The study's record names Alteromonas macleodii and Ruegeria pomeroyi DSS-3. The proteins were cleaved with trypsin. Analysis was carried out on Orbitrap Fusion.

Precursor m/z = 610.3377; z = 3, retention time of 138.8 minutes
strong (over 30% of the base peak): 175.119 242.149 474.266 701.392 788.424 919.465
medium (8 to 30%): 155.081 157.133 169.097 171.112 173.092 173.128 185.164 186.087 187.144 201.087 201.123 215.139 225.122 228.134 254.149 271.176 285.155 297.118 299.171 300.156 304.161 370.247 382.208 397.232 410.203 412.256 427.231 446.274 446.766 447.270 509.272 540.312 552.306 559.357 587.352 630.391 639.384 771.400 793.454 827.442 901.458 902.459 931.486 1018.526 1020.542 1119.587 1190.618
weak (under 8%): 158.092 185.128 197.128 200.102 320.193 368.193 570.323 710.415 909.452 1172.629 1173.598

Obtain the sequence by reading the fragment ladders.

The precursor m/z of 610.3377 at charge 3+ translates to a neutral mass of 1827.991 Da.

y ions, from the C-terminus, starting at water plus a proton (19.018):
y1 175.119: +156.101 = R
y2 304.161: +129.042 = E
y4 474.266: +170.105 = tentatively A + V, or G + L/I, order unknown
y5 587.352: +113.086 = L/I
y6 701.392: +114.040 = N
y7 788.424: +87.032 = S
y8 919.465: +131.041 = M
y9 1018.526: +99.061 = V
y10 1119.587: +101.061 = T
y11 1190.618: +71.031 = A
Remainder from the last y ion to MH+: 638.38 = an unassigned stretch

b series, read from the N-terminus, beginning at a proton (1.007):
b2 242.149: +241.142 = tentatively L/I + Q, order unknown
b3 299.171: +57.022 = G
b ion 427.231: +128.060 = tentatively Q, or A + G, order unknown
b ion 540.312: +113.081 = L/I
b ion 639.384: +99.072 = V
b ion 710.415: +71.031 = A

That gives {241.142}G{128.060}LVATVMSNL{170.105}ER; these steps do not settle the rest. L is written for L/I.

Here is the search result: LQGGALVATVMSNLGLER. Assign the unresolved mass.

241.142: LQ, 241.143 by calculation
128.060: GA, 128.059 by calculation
170.105: GL, 170.106 by calculation
Peptide mass: 1827.988 Da (calculated).

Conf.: almost certain, 99%
Annotation: {"y1": 175.119, "y2": 304.161, "y4": 474.266, "y5": 587.352, "y6": 701.392, "y7": 788.424, "y8": 919.465, "y9": 1018.526, "y10": 1119.587, "y11": 1190.618, "b2": 242.149, "b3": 299.171, "b5": 427.231, "b6": 540.312, "b7": 639.384, "b8": 710.415, "y1-NH3": 158.092, "y5-NH3": 570.323, "y7-NH3": 771.400, "y8-H2O": 901.458, "y11-NH3": 1173.598, "b2-NH3": 225.122, "b5-NH3": 410.203, "b9-H2O": 793.454, "a3": 271.176, "internal-AT-H2O": 155.081, "internal-AL-CO": 157.133, "internal-VA": 171.112, "internal-AT": 173.092, "internal-TV-CO": 173.128, "internal-AL": 185.128, "internal-QG": 186.087, "internal-TV": 201.123, "internal-NL": 228.134, "internal-NLG": 285.155, "internal-GLE": 300.156}